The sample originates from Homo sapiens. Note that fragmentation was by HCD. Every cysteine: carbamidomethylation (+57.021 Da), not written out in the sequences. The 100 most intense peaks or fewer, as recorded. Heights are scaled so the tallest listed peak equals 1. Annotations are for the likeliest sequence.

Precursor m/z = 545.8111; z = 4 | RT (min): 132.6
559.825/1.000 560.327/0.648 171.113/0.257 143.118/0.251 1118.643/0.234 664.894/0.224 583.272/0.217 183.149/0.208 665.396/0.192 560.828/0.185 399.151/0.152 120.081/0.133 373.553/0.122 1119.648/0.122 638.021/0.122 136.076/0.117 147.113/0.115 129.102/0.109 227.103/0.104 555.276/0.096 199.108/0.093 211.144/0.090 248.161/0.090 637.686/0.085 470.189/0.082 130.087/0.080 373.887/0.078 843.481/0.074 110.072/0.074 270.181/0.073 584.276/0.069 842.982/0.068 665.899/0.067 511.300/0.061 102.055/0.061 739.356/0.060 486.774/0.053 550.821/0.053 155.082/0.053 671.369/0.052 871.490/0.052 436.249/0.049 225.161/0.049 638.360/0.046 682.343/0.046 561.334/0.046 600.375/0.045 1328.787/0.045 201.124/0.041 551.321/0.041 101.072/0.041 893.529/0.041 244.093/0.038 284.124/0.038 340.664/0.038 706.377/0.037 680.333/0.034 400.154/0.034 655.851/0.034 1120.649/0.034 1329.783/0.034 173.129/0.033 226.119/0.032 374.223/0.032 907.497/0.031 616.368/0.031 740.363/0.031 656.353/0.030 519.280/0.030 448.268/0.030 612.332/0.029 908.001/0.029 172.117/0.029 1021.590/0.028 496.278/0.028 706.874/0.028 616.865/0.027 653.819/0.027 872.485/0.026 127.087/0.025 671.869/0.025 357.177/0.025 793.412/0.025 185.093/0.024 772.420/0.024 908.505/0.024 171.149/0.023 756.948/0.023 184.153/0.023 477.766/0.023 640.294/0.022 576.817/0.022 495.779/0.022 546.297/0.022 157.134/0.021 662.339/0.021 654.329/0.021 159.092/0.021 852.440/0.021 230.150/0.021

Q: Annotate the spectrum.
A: 102.055 Imm-E | 110.072 Imm-H | 127.087 int PG-CO | 129.102 y(1)-H2O | 130.087 y(1)-NH3 | 143.118 a(2) | 147.113 y(1) | 155.082 int PG | 171.113 b(2) | 172.117 b(2) isotope | 173.129 int VT-CO | 183.149 int LP-CO | 184.153 int LP-CO isotope | 199.108 int PE-CO | 201.124 int VT | 211.144 int LP | 226.119 int PGA | 227.103 int PE | 230.150 y(2)-H2O | 244.093 int GDA | 248.161 y(2) | 270.181 b(3) | 284.124 int PEG | 357.177 int GDAL | 373.553 y(11)^3 | 373.887 y(11)^3 isotope | 374.223 y(11)^3 2nd isotope | 399.151 int PEGD | 400.154 int PEGD isotope | 470.189 int PEGDA | 496.278 b(5) | 511.300 y(10)^2 | 519.280 int PGAHR | 550.821 y(11)-H2O^2 | 551.321 y(11)-H2O^2 isotope | 559.825 y(11)^2 | 560.327 y(11)^2 isotope | 560.828 y(11)^2 2nd isotope | 561.334 y(11)^2 3rd isotope | 583.272 int PEGDAL | 584.276 int PEGDAL isotope | 600.375 y(6) | 616.368 y(12)^2 | 616.865 y(12)^2 isotope | 637.686 y(19)^3 | 638.021 y(19)^3 isotope | 638.360 y(19)^3 2nd isotope | 664.894 y(13)^2 | 665.396 y(13)^2 isotope | 665.899 y(13)^2 2nd isotope | 739.356 b(8) | 740.363 b(8) isotope | 756.948 y(15)^2 | 842.982 y(17)^2 | 843.481 y(17)^2 isotope | 852.440 b(9) | 893.529 y(8) | 907.497 y(18)^2 | 908.001 y(18)^2 isotope | 908.505 y(18)^2 2nd isotope | 1021.590 y(10) | 1118.643 y(11) | 1119.648 y(11) isotope | 1120.649 y(11) 2nd isotope | 1328.787 y(13) | 1329.783 y(13) isotope

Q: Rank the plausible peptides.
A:
1. GLVPEGDALPIPGAHRPGVVTK 99%

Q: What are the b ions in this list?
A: b2, b3, b5, b8 and b9.

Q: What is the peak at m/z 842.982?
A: mz=842.982; ion=y(17)^2; description=the last 17 residues (GDALPIPGAHRPGVVTK), charge 2+

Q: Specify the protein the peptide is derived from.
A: Cytosolic 10-formyltetrahydrofolate dehydrogenase (ALDH1L1, O75891), residues 253 to 274.

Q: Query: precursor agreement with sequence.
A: The calculated value is m/z 545.8101, and the resulting error is +1.8 ppm.